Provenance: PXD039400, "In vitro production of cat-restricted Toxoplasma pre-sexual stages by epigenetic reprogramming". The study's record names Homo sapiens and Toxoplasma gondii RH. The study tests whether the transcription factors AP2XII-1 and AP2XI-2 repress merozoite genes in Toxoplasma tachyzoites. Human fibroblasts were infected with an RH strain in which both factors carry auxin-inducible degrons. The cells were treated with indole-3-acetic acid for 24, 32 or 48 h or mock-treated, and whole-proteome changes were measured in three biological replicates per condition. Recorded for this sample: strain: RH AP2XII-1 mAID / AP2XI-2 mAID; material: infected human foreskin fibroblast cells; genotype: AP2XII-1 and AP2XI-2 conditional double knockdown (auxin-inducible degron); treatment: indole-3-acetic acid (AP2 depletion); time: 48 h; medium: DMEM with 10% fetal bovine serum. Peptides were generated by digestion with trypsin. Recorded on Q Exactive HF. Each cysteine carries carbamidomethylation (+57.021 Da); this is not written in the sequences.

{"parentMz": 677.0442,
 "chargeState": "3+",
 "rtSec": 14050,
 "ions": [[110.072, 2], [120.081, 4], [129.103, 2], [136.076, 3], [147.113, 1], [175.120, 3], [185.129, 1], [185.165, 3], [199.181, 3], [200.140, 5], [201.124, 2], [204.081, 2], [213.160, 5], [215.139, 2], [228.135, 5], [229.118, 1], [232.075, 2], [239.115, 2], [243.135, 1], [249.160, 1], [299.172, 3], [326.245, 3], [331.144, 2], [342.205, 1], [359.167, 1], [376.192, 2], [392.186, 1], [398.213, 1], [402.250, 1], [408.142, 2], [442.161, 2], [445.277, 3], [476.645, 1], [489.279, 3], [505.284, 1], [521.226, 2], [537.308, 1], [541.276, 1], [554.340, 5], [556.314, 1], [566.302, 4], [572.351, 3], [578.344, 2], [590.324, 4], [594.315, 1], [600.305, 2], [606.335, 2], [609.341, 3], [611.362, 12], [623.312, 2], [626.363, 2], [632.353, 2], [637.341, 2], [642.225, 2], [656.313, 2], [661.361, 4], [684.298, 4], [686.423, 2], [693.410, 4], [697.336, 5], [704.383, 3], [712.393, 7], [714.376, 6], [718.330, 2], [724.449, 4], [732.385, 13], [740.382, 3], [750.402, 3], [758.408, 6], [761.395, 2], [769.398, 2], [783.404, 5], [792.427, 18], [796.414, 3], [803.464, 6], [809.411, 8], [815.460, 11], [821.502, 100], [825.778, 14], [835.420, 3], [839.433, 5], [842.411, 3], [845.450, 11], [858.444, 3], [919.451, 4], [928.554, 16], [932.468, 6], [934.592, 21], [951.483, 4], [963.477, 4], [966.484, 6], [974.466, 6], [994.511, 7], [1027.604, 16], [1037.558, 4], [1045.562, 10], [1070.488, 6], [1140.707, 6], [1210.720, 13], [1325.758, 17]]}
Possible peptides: {"NLALEYDYLLPLGPGRPK": "99%"}
Mods: none | Precursor mass error: +3.1 ppm | Share of listed intensity explained: 35% | Species: Toxoplasma gondii
Matched peaks:
y1 +K 147.113
y5 554.340
y6 +G 611.362
y7 +L 724.449
y8 +P 821.502
y9 +L 934.592
y12 +DYL 1325.758
b2 +NL 228.135
b3 +A 299.172
y1-H2O 129.103
a2 200.140
int(EYD) 408.142
int(YDY) 442.161
int(LEYD) 521.226
int(PLGPGR) 578.344
immonium Y 136.076